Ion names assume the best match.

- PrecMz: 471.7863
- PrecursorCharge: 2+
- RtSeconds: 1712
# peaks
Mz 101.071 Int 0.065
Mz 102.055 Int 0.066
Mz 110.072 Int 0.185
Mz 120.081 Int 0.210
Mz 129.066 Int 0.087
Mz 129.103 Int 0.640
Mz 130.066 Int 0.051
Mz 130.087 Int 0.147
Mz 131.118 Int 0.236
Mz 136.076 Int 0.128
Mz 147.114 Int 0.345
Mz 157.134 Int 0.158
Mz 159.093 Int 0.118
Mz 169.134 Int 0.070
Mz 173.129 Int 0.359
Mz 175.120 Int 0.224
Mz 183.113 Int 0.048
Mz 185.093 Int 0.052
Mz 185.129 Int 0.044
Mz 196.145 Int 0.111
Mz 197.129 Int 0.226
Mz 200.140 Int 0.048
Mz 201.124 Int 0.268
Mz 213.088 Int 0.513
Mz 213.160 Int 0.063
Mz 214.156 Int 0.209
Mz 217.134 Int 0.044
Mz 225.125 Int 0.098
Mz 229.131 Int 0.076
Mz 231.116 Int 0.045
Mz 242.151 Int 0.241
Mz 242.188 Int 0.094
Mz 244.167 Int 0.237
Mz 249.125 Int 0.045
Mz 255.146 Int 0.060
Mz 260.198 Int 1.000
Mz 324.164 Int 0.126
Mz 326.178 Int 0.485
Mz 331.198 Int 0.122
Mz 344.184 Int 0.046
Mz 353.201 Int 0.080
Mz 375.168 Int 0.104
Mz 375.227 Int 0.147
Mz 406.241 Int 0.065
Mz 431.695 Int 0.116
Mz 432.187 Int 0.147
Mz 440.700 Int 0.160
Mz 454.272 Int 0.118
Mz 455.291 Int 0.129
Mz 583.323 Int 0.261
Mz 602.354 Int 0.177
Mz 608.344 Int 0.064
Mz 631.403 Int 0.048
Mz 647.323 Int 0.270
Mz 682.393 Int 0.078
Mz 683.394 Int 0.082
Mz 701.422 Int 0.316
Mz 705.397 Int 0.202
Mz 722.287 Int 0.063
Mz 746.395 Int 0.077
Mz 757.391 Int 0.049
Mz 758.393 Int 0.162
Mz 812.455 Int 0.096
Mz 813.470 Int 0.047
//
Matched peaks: 147.114 -> y1, 244.167 -> y2, 331.198 -> y3, 602.354 -> y6, 701.422 -> y7, 242.151 -> b2, 129.103 -> y1-H2O, 130.087 -> y1-NH3, 812.455 -> y8-NH3, 406.241 -> y8-H2O++, 225.125 -> b2-NH3, 214.156 -> a2, 101.071 -> immonium Q
Candidate: LQVSALSPK
Estimated probability: 0.99
Alternative assignments: n/a
Chemical formula: C42H75N11O13
Monoisotopic mass: 941.5546 Da
Explained intensity: 26%
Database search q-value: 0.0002
Neutral mass: 941.558 Da

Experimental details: This sample is of Saccharomyces cerevisiae origin. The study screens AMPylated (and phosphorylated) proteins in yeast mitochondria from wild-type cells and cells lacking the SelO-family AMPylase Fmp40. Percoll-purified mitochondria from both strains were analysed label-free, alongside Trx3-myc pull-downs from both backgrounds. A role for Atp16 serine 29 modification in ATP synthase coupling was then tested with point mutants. The sample: material: mitochondria; genotype: fmp40 deletion; method: Orbitrap Exploris 480, DDA positive mode. Enzymatic digestion was performed using trypsin. For these spectra the fragmentation method was HCD.